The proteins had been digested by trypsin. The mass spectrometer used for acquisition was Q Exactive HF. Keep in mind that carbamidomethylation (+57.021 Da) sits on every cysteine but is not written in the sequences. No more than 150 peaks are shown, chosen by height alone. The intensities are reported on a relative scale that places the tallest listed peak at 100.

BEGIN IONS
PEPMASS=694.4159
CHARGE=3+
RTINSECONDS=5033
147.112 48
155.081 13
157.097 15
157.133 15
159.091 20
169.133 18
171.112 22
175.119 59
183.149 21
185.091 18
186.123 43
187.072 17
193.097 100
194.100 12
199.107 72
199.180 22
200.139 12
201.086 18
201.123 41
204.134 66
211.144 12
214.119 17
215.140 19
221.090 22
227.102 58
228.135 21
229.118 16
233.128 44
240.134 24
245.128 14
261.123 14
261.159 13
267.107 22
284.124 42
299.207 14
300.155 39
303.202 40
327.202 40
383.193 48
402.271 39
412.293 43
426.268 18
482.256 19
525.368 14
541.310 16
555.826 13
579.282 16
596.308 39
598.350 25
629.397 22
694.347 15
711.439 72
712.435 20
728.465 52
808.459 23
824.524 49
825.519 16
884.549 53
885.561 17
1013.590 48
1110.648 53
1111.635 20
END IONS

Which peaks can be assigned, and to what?
y1	147.112
y2	204.134
y3	303.202
y4	402.271
y6	629.397
y7	728.465
y9	884.549
y10	1013.590
y11	1110.648
y11²⁺	555.826
b2	171.112
b3	299.207
b4	412.293
b5	525.368
b7	711.439
b8	824.524
y2-H2O	186.123
int. PEG	284.124
int. IAD	300.155
int. VNI	327.202
int. PEGV	383.193
int. VVNI	426.268
int. PEGVV	482.256

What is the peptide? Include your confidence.
LGKIIADIFPEGVVNIVVGK
Estimated confidence: 99%

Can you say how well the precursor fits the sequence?
By calculation the m/z is 694.4171, which means an error of -1.8 ppm.

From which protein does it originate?
Aminobutyraldehyde dehydrogenase (SAMN04488557_2568, A0A1I7NL48, Hyphomicrobium facile), residues 185 to 204.